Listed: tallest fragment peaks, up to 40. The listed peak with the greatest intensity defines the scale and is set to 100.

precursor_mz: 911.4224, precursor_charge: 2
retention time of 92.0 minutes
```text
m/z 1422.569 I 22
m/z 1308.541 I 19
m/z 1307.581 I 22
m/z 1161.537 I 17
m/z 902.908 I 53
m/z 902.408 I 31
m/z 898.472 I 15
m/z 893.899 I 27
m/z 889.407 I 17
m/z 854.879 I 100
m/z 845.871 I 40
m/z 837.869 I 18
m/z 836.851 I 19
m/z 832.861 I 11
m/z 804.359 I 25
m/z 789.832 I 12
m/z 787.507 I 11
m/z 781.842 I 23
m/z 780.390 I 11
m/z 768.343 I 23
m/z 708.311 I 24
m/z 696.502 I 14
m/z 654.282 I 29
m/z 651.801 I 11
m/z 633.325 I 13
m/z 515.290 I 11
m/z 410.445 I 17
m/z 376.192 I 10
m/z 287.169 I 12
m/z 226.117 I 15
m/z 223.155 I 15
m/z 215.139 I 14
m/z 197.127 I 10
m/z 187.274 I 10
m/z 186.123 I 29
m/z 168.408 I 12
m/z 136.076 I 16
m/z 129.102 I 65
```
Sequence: LTGKDVNFEFPEFQL and a calcium ion in place of two protons (+37.947 Da), position not fixed by the fragments (probable, 90%)
Protein: Small ribosomal subunit protein eS7 (Rps7, P62082); Residues: 180-194; Protein's organism: Mus musculus
Peaks accounted for:
```text
m/z 1422.569 I 22 "y11"
m/z 1308.541 I 19 "unassigned"
m/z 1307.581 I 22 "y10"
m/z 1161.537 I 17 "unassigned"
m/z 902.908 I 53 "parent-NH3²⁺"
m/z 902.408 I 31 "parent-H2O²⁺"
m/z 898.472 I 15 "unassigned"
m/z 893.899 I 27 "unassigned"
m/z 889.407 I 17 "unassigned"
m/z 854.879 I 100 "y14²⁺"
m/z 845.871 I 40 "b14²⁺"
m/z 837.869 I 18 "unassigned"
m/z 836.851 I 19 "unassigned"
m/z 832.861 I 11 "unassigned"
m/z 804.359 I 25 "y13²⁺"
m/z 789.832 I 12 "unassigned"
m/z 787.507 I 11 "unassigned"
m/z 781.842 I 23 "b13²⁺"
m/z 780.390 I 11 "y6"
m/z 768.343 I 23 "unassigned"
m/z 708.311 I 24 "b12²⁺"
m/z 696.502 I 14 "unassigned"
m/z 654.282 I 29 "unassigned"
m/z 651.801 I 11 "unassigned"
m/z 633.325 I 13 "y5"
m/z 515.290 I 11 "b5"
m/z 410.445 I 17 "unassigned"
m/z 376.192 I 10 "unassigned"
m/z 287.169 I 12 "internal-TGK"
m/z 226.117 I 15 "unassigned"
m/z 223.155 I 15 "unassigned"
m/z 215.139 I 14 "b2"
m/z 197.127 I 10 "b2-H2O"
m/z 187.274 I 10 "unassigned"
m/z 186.123 I 29 "internal-GK"
m/z 168.408 I 12 "unassigned"
m/z 136.076 I 16 "unassigned"
m/z 129.102 I 65 "unassigned"
```

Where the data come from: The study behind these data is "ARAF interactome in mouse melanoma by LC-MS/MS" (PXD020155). Organism: Mus musculus. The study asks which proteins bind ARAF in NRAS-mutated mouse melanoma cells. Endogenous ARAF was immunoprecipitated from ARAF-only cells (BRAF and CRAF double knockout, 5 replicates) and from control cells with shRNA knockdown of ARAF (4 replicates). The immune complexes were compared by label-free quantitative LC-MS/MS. The peptides come from proteins digested with trypsin. Note that the data were acquired on Q Exactive HF-X with HCD fragmentation.